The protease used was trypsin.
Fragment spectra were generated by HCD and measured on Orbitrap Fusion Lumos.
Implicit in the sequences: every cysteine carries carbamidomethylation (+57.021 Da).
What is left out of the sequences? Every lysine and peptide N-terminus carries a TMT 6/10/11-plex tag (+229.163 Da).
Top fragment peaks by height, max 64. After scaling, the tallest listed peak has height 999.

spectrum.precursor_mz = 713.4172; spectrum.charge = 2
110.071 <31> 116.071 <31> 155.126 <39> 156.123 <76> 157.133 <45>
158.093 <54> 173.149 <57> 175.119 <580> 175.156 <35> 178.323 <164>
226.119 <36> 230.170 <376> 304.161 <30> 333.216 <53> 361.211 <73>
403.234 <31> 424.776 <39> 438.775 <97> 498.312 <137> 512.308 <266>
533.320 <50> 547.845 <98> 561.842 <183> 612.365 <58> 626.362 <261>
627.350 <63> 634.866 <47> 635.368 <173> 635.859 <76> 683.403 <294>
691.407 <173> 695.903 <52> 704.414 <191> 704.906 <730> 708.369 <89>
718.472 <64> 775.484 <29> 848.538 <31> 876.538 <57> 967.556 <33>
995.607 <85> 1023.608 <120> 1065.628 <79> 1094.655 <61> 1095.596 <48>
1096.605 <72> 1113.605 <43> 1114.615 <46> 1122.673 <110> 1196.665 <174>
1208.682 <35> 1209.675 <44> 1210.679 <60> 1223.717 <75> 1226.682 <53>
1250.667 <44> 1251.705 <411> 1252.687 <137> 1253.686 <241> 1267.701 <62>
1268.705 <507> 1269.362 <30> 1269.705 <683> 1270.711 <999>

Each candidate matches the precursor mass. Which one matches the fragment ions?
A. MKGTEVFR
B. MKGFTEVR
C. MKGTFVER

Which one? C, MKGTFVER. Matched b and y ions stand at 11 for A, 12 for B and 17 for C.

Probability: 99%
Fragment assignments: 158.093 [y1-NH3], 175.119 [y1], 230.170 [cleaved tag], 304.161 [y2], 333.216 [a1], 361.211 [b1], 403.234 [y3], 438.775 [b4(2+)], 512.308 [b5(2+)], 533.320 [y7(2+)], 561.842 [b6(2+)], 626.362 [b7(2+)], 704.414 [precursor-H2O(2+)], 704.906 [precursor-NH3(2+)], 708.369 [y6], 718.472 [b2], 775.484 [b3], 876.538 [b4], 995.607 [a5], 1023.608 [b5], 1065.628 [y7], 1122.673 [b6], 1223.717 [a7], 1251.705 [b7]